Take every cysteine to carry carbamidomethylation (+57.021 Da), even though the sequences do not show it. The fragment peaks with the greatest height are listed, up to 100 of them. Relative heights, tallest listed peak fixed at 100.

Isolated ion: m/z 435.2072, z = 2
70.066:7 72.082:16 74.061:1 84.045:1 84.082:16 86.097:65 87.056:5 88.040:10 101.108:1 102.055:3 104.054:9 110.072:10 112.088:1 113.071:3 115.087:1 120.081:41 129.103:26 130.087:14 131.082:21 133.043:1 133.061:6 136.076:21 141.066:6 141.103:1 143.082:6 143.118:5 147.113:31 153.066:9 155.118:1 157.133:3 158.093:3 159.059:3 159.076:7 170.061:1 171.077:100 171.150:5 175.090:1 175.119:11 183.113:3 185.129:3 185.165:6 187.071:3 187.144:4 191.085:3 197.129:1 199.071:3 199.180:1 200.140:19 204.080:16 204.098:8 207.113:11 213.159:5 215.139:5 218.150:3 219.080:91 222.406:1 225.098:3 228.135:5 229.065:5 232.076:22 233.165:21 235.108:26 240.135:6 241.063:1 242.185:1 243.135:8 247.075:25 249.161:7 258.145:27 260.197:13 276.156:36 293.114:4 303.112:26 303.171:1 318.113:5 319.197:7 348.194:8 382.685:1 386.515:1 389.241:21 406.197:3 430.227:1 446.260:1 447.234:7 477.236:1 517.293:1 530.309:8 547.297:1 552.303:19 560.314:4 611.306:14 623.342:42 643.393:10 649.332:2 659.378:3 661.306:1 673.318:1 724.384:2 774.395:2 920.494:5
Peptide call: DMAYIEK
ID confidence: 0.99
Other contenders: nothing close
Matched intensity: 45%
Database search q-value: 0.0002
Taxon: Sordaria macrospora
Observed mass: 868.400 Da
Order not fixed by the main ion series: D1-M2
Fragment matches: 84.05 is imm E-H2O, 84.08 is imm K-NH3, 86.10 is imm L/I, 88.04 is a1, 101.11 is imm K, 102.06 is imm E, 104.05 is imm M, 129.10 is y1-H2O, 130.09 is y1-NH3, 136.08 is imm Y, 147.11 is y1, 219.08 is a2, 229.07 is b2-H2O, 247.08 is b2, 258.15 is y2-H2O, 276.16 is y2, 303.17 is y5-H2O++, 318.11 is b3, 348.19 is int AYI, 389.24 is y3, 406.20 is int YIE, 477.24 is int AYIE, 552.30 is y4, 623.34 is y5

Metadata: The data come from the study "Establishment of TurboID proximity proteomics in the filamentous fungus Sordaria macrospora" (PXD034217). This sample is of Sordaria macrospora origin. The study establishes TurboID-based proximity labeling (BioID) in the filamentous fungus Sordaria macrospora, using the STRIPAK complex interactor SCI1 as bait. Four biological replicates of a deletion strain complemented with SCI1-TurboID and four of a control strain expressing free TurboID were biotin-boosted, and biotinylated proteins were affinity-enriched and quantified label-free. The sample: material: mycelium; medium: Sordaria Westergaard's medium with 50 nM biotin and 40 mg/L arginine; time: 4 days growth; treatment: biotin boost 10 µM, 30 min; extract: biotin affinity purification (Strep-Tactin). Enzymatic digestion was performed using trypsin. The data come from Q Exactive HF. Peaks come from MaxQuant's processed lists, in which most multiply charged fragments are given as 1+.